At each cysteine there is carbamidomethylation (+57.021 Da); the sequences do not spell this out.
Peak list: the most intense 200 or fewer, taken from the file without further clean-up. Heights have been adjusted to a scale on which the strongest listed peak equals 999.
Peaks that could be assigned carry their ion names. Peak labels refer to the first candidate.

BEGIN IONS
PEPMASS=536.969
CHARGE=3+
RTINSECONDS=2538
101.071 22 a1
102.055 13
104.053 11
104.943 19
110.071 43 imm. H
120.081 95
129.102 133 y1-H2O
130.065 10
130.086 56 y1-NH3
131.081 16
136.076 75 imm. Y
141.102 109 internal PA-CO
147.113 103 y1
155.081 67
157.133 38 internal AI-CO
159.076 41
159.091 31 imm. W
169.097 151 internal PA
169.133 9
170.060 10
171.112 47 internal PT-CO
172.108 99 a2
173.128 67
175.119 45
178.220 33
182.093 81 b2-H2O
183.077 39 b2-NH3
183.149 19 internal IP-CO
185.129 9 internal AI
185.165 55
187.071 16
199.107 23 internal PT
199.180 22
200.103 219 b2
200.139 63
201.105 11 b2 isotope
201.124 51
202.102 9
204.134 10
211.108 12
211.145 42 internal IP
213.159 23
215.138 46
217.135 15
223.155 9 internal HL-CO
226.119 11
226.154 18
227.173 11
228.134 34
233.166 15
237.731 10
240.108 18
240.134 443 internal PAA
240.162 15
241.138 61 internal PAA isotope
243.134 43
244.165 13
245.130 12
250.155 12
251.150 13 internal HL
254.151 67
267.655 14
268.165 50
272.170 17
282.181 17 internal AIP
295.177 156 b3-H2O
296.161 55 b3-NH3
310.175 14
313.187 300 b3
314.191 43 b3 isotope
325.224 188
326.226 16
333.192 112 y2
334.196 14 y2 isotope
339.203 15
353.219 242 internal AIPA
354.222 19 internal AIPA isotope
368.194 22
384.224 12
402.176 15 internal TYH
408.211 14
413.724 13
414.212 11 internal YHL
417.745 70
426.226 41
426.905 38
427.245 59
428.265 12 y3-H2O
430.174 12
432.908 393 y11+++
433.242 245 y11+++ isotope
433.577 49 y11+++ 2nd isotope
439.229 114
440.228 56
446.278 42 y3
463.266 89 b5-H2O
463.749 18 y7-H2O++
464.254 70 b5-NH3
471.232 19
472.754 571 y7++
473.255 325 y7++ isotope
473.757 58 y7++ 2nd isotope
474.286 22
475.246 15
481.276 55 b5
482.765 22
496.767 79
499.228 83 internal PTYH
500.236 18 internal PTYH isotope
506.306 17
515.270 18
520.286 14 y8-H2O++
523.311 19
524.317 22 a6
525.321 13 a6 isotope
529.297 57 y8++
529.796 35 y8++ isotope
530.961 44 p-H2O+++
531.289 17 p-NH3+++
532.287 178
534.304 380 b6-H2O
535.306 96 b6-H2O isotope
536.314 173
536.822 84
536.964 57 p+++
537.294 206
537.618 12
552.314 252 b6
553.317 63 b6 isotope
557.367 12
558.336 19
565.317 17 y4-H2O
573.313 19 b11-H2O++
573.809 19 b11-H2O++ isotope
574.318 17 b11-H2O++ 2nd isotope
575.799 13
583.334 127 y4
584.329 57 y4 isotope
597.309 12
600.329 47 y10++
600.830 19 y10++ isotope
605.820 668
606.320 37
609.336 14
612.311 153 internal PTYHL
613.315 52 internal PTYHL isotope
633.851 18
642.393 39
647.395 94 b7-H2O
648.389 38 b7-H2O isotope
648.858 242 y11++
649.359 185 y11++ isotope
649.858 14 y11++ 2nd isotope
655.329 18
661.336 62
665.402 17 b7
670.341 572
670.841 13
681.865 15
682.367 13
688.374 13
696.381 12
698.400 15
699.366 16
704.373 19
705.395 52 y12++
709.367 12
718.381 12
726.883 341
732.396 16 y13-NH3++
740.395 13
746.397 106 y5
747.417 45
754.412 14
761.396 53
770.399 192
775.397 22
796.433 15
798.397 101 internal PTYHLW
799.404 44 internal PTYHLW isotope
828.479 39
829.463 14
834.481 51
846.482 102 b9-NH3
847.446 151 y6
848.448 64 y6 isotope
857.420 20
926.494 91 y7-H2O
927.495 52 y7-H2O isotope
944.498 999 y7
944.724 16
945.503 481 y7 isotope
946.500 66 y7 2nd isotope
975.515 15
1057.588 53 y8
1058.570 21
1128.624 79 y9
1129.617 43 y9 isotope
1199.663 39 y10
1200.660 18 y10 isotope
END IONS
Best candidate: QAIPAALPTYHLWK - 99%
PTMs: none; Matched intensity: 65%; Observed mass: 1607.885 Da

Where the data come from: Synthetic tryptic peptide pools, 1 h LC gradient, Orbitrap Fusion Lumos, DDA with HCD, ion trap CID, ETD fragmentation methods. The sample: run type: standard; material: synthetic tryptic peptide pool. Fragmentation | HCD. These are synthetic peptides, not a digest.